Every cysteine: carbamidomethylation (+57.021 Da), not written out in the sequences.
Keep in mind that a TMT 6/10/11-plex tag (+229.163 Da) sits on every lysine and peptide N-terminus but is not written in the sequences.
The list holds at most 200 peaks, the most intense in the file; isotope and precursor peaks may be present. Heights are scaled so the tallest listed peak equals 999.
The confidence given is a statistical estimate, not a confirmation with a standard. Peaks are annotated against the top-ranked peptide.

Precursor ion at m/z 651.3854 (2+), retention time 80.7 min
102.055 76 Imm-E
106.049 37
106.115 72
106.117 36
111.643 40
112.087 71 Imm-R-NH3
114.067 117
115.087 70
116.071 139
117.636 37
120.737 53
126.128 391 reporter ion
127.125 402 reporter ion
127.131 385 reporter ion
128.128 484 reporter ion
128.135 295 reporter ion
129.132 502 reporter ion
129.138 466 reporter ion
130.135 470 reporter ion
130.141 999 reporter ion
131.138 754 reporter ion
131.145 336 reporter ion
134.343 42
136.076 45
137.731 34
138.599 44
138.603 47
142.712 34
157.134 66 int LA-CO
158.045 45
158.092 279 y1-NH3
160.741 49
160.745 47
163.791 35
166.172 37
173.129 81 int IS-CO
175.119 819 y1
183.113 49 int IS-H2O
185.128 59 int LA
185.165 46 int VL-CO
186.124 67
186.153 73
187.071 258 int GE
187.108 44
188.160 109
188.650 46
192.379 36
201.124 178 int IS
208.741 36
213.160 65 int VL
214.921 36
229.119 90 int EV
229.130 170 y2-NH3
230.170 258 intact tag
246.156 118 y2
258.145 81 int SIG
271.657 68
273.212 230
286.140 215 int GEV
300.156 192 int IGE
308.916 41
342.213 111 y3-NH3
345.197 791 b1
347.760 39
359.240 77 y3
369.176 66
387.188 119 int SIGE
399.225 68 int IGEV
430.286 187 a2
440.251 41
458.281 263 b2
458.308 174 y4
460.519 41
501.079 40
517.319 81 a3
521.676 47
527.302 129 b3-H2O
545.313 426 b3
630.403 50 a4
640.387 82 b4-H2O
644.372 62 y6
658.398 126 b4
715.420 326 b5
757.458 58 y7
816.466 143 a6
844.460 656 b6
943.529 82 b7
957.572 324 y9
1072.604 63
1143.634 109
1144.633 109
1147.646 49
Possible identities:
* DISIGEVLAR: near certain
Modified residues: only the fixed ones
Formula: C54[13C]4H101N14[15N]O18
Explained intensity: 84%
Bonds covered: 9 of 9
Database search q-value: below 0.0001
Protein's organism: Drosophila melanogaster
Order not shown by the fragments: none

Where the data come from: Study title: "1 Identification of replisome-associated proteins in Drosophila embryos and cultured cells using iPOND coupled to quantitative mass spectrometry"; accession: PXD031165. organism=Drosophila melanogaster. Conditions of this sample: material: whole embryos; time: 3-5 h after egg laying (post-MZT); extract: iPOND streptavidin pull-down of EdU-labelled nascent chromatin; multiplexed conditions: EdU pulse and thymidine chase replicates. The digestion used trypsin. Fragment ions were generated by HCD.